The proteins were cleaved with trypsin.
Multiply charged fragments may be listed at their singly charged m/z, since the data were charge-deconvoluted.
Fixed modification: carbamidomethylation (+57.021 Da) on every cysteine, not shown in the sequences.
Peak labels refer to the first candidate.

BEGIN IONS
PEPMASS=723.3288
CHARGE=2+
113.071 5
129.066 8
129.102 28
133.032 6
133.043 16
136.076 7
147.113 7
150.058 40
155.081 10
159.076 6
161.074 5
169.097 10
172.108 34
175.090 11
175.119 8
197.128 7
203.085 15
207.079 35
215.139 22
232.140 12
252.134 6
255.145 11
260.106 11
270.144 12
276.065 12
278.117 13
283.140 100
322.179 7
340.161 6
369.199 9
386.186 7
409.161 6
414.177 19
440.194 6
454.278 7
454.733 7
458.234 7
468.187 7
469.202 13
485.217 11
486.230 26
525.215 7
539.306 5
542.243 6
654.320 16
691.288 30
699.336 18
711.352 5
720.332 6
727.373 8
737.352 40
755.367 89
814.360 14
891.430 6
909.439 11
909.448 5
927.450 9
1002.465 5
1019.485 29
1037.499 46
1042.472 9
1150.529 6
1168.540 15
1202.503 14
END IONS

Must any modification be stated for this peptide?
No modification to report.

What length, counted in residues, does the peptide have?
The peptide is 15 residues long.

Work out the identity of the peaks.
129.07 [AG internal] | 150.06 [y1] | 155.08 [PG internal] | 169.10 [b2-NH3] | 175.09 [MA-CO internal] | 203.09 [MA internal] | 207.08 [y2] | 252.13 [PAT-H2O internal] | 260.11 [y3-H2O] | 270.14 [PAT internal] | 278.12 [y3] | 283.14 [PGQ internal] | 340.16 [b4-NH3] | 409.16 [y4] | 414.18 [PGQM internal] | 458.23 [a5] | 469.20 [b5-NH3] | 485.22 [PGQMA internal] | 486.23 [b5] | 654.32 [b7] | 691.29 [y7] | 727.37 [a8] | 737.35 [b8-H2O] | 755.37 [b8] | 891.43 [b10-H2O] | 909.44 [b10] | 1019.49 [b11-H2O] | 1037.50 [b11] | 1150.53 [b12-H2O] | 1168.54 [b12]

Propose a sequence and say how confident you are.
KGGNEPATPGQMAGM [secure]

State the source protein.
T-complex protein 1 subunit gamma (LOC118274007, A0A2H1VVJ7, Spodoptera frugiperda), residues 524 to 538.